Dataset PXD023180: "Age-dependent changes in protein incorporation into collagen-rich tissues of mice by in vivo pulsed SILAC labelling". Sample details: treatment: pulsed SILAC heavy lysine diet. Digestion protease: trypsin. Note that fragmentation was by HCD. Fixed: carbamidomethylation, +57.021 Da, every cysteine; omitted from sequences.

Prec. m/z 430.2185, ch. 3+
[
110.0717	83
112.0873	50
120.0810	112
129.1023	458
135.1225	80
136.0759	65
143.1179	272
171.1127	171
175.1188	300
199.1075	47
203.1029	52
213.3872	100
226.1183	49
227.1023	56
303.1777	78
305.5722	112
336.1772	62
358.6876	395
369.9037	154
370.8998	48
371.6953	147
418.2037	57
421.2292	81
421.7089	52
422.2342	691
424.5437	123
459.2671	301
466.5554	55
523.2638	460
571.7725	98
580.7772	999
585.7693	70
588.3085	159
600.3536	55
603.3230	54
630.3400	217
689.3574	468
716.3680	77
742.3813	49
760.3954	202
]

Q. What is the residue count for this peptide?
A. A total of 11 residues.

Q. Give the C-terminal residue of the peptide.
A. R (arginine).

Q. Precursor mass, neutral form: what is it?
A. M = (m/z − 1.00728) × 3 = 1287.634 Da.

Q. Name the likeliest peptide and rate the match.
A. KDSDGRPQVMR, 0.99

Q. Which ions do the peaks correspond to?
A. 112.0873 imm. R-NH3; 175.1188 y1; 226.1183 b2-H2O; 227.1023 b2-NH3; 422.2342 y7++; 424.5437 precursor-NH3+++; 523.2638 y9++; 571.7725 y10-H2O++; 580.7772 y10++; 630.3400 y5

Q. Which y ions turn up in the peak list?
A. y1, y5, y7, y9 and y10.

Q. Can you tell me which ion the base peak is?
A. The peak at m/z 580.7772 belongs to y10++, i.e. the last 10 residues (DSDGRPQVMR), charge 2+.